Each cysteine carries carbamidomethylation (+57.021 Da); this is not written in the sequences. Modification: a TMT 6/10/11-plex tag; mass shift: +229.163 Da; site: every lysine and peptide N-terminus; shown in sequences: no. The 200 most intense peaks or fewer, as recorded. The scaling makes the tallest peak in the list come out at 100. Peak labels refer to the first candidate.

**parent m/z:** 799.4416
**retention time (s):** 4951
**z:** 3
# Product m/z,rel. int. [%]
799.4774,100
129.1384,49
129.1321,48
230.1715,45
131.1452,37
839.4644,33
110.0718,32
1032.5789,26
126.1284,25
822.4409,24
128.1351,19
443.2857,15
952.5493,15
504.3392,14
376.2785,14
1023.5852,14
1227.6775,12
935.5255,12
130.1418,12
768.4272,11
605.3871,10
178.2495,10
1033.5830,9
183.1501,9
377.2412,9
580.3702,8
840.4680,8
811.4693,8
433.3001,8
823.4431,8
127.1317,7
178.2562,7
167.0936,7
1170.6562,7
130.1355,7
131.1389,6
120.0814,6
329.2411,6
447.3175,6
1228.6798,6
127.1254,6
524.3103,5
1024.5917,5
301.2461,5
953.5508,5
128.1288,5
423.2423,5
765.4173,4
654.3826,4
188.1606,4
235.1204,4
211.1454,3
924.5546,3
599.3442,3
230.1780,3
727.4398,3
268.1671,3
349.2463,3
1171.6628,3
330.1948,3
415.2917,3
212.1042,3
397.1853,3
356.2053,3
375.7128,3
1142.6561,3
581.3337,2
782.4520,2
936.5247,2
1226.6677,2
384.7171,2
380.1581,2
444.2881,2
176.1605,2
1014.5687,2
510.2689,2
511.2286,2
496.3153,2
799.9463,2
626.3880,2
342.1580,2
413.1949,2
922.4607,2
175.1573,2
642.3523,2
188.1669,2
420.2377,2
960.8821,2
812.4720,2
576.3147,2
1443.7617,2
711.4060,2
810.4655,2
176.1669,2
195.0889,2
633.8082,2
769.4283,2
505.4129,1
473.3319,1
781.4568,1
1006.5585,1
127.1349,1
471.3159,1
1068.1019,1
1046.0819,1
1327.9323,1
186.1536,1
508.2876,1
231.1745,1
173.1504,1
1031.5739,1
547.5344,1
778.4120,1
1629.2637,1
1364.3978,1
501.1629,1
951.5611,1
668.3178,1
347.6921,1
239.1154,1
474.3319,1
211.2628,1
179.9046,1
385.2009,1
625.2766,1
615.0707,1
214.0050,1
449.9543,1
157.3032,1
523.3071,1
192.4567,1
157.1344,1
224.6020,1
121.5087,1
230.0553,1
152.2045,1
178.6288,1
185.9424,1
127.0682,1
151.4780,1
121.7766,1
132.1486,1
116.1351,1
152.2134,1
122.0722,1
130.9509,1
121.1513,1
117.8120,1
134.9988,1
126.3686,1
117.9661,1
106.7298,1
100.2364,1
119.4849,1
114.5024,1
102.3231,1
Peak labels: y1+ 376.2785, y2+ 447.3175, y3+ 504.3392, y4+ 605.3871, y5+ 765.4173, y6+ 822.4409, y7+ 935.5255, y8+ 1032.5789, y10+ 1226.6677, b1+ 329.2411, b2+ 443.2857, b4+ 654.3826, b5+ 711.4060, b6+ 768.4272, b7+ 839.4644, b8+ 952.5493, b9+ 1023.5852, b10+ 1170.6562, b11+ 1227.6775, y8-H2O+ 1014.5687, y9-H2O++ 576.3147, b3-NH3+ 523.3071, b9-NH3+ 1006.5585, a1+ 301.2461, a2+ 415.2917, a4+ 626.3880, a7+ 811.4693, a8+ 924.5546, a10+ 1142.6561, GH-CO internal 167.0936, PL-CO internal 183.1501, GH internal 195.0889, PL internal 211.1454, NP internal 212.1042, HP internal 235.1204, PLG internal 268.1671, FGH internal 342.1580, PNGGA internal 397.1853, AFGH internal 413.1949, PNGGAI internal 510.2689, Imm-H 110.0718, Imm-F 120.0814, tag ion 230.1715, reporter 126.1284, reporter 127.1254, reporter 127.1317, reporter 127.1349, reporter 128.1288, reporter 128.1351, reporter 129.1321, reporter 129.1384, reporter 130.1355, reporter 130.1418, reporter 131.1389, reporter 131.1452, reporter isotope 132.1486, tag ion isotope 231.1745, b2+ isotope 444.2881, b6+ isotope 769.4283, a7+ isotope 812.4720, y6+ isotope 823.4431, b7+ isotope 840.4680, y7+ isotope 936.5247, b8+ isotope 953.5508, b9+ isotope 1024.5917, y8+ isotope 1033.5830, b10+ isotope 1171.6628, b11+ isotope 1228.6798
Putative peptide: VNPNGGAIAFGHPLGCTGAK
Confidence: 99%
Also possible: n/a
PTMs: only the fixed ones
Formula: C100[13C]8H172N28[15N]2O29S
Share of listed intensity explained: 71%
Source protein: Acetyl-CoA acetyltransferase (Dhaf_4531, B8FWN4)
Species: Desulfitobacterium hafniense
Precursor neutral mass: 2395.303 Da
Order not shown by the fragments: P3-N4

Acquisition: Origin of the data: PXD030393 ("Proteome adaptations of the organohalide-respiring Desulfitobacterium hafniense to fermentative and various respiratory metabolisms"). Source organism: Desulfitobacterium hafniense DCB-2. The sample: strain: DCB-2; material: cells; extract: OFF-Gel peptide fraction; fraction: 12. Proteolysis: trypsin. Mass spectrometer Orbitrap Fusion Lumos, fragmentation HCD.